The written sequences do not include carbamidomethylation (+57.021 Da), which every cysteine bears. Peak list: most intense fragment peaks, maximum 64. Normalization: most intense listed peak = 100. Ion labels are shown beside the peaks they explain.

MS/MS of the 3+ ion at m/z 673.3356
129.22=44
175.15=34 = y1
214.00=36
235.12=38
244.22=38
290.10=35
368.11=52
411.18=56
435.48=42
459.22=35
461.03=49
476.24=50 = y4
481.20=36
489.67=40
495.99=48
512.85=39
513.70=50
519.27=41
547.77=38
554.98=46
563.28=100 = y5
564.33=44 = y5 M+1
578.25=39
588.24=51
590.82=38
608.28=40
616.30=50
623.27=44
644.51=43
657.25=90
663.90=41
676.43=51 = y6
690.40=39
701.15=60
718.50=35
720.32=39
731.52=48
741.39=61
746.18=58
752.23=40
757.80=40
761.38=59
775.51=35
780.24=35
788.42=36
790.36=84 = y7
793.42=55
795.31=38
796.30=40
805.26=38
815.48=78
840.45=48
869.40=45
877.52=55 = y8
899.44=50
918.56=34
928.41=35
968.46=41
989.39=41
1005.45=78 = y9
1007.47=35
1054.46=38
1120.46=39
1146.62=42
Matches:
#1 QQQISNNEAQSNLSITSR | strong
Precursor mass error: +1.2 ppm
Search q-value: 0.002

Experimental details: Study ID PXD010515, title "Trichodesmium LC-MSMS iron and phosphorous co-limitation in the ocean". Species sampled: Trichodesmium erythraeum IMS101. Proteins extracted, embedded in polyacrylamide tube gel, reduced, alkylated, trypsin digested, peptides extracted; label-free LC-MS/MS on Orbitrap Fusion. Digest: trypsin. The spectra were recorded on Orbitrap Fusion. Fragment m/z values are accurate only to about 0.5.